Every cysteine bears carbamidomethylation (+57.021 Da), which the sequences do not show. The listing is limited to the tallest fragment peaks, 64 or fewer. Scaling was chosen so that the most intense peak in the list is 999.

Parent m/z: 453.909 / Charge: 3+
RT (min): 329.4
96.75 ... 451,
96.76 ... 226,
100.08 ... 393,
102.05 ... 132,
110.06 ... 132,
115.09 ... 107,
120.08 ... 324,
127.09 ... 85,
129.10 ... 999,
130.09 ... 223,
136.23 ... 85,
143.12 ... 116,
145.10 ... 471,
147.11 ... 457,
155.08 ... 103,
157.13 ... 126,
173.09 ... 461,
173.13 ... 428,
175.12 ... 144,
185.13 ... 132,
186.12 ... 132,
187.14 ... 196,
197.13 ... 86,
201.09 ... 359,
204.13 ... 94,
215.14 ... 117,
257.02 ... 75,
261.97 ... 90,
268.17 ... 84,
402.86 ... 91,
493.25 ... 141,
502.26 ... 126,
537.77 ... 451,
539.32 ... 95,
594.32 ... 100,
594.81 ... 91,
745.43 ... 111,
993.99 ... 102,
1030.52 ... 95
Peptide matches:
#1 ATLAEEAGKNLDK (confidence 99%)
Calculated monoisotopic mass: 1358.7042 Da | Explained intensity: 47% | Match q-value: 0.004 | Source protein: Retinol dehydrogenase 8 (TRIADDRAFT_63470, B3RJC7) | Protein positions: 41-53 | Neutral mass: 1358.705 Da | Order not shown by the fragments: A1-T2, A7-N10, L11-D12
Fragment ions:
ion	m/z
y1-H2O	129.10
a2	145.10
b2	173.09
y1	147.11
y10^2+	537.77
y1-NH3	130.09
b10^2+	493.25
imm E	102.05
y9^2+	502.26
y7	745.43
b2-H2O	155.08
y11^2+	594.32
b3-H2O	268.17

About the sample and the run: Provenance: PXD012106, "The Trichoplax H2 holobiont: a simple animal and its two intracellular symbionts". Organism of origin: Trichoplax sp. H2. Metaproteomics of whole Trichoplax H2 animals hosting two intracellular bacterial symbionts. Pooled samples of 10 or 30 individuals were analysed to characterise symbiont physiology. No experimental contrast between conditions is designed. Experimental condition: material: whole animals. Enzymatic digestion was performed using trypsin. Tandem mass spectra were obtained on Q Exactive by means of HCD fragmentation.